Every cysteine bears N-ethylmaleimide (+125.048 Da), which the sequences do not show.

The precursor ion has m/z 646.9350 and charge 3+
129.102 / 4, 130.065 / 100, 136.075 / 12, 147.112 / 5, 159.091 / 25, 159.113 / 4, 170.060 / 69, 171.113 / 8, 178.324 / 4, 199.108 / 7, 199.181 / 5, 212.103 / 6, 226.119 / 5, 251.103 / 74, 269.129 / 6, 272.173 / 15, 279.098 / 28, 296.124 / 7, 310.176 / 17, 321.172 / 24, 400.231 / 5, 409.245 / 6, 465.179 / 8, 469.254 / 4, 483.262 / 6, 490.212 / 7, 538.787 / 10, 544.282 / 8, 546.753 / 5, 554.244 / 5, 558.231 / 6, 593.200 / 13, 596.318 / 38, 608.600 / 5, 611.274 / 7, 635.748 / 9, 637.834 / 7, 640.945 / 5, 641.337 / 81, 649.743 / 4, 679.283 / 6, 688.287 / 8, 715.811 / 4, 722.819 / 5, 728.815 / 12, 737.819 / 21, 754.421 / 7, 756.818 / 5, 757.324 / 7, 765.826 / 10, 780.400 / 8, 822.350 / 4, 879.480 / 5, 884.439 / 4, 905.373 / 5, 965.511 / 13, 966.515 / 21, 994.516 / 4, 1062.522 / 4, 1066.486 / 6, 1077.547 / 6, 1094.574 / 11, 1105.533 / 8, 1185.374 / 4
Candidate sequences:
1. DYWVQDNPNLPGSQPR with an iron(III) ion in place of three protons (+52.911 Da) (unlocalised) - 0.90
Observed mass: 1937.783 Da
Fragment matches: 136.075 imm Y, 159.091 imm W, 212.103 internal-NP, 226.119 internal-QP, 251.103 a_2, 272.173 y_2, 279.098 b_2, 321.172 y_6 2+, 400.231 y_3, 465.179 b_3, 469.254 y_4-H2O, 483.262 y_9 2+, 544.282 y_5, 554.244 y_14 3+, 640.945 precursor-H2O 3+, 641.337 y_6, 679.283 y_12-H2O 2+, 688.287 y_12 2+, 728.815 y_13-H2O 2+, 737.819 y_13 2+, 754.421 y_7, 822.350 y_14-NH3 2+, 965.511 y_9, 1062.522 y_10-NH3, 1185.374 b_9

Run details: The study's record names Yarrowia lipolytica and Rhodotorula toruloides. Sample conditions: strain: IFO0880; material: cells; method: label-free data-dependent acquisition, Orbitrap Fusion Lumos. Proteolytic enzyme: trypsin. Ions fragmented via HCD.